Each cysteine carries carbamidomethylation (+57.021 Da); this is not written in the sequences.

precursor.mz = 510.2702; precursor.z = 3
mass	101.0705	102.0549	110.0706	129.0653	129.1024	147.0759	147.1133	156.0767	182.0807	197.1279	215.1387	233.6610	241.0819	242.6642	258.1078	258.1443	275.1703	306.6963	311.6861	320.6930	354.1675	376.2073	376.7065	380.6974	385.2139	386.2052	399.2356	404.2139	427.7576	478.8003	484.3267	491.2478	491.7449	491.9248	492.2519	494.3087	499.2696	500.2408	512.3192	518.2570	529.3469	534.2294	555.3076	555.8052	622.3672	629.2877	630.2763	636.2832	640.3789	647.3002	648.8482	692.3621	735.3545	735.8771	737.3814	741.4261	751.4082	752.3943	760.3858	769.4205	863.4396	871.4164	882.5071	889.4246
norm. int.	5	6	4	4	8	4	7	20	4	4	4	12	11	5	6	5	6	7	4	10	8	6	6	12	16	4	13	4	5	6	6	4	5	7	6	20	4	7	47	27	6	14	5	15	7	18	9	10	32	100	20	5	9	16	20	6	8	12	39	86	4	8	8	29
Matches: {"ERLIQEIENEQK": "almost certain, 99%"}
Mods: none
Precursor mass error: -0.3 ppm
Intensity explained: 69%
Cleavages seen: 9 of 11
Order taken from the database: E1-L3
Fragment annotation: y5 at 647.3002, b6 at 769.4205, b4 at 512.3192, y6 at 760.3858, b5 at 640.3789, y7 at 889.4246, y4 at 518.2570, b4-H2O at 494.3087, y5-H2O at 629.2877, b6^2 at 385.2139, b3 at 399.2356, b6-NH3 at 752.3943, y6^2 at 380.6974, b5^2 at 320.6930, y5-NH3 at 630.2763, y7-H2O at 871.4164, b6-H2O at 751.4082, b7 at 882.5071, y1-H2O at 129.1024, y1 at 147.1133, b5-H2O at 622.3672, a4 at 484.3267, internal QE at 258.1078, a1 at 102.0549, b6-H2O^2 at 376.2073, a6 at 741.4261, y2 at 275.1703, y2-NH3 at 258.1443, imm Q at 101.0705, y3-H2O at 386.2052, b5-H2O^2 at 311.6861, y3 at 404.2139

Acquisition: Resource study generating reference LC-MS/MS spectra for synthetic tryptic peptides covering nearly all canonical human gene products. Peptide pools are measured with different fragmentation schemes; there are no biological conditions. Conditions of this sample: run type: standard. The spectra were recorded with HCD fragmentation. Sample: chemically synthesised peptides.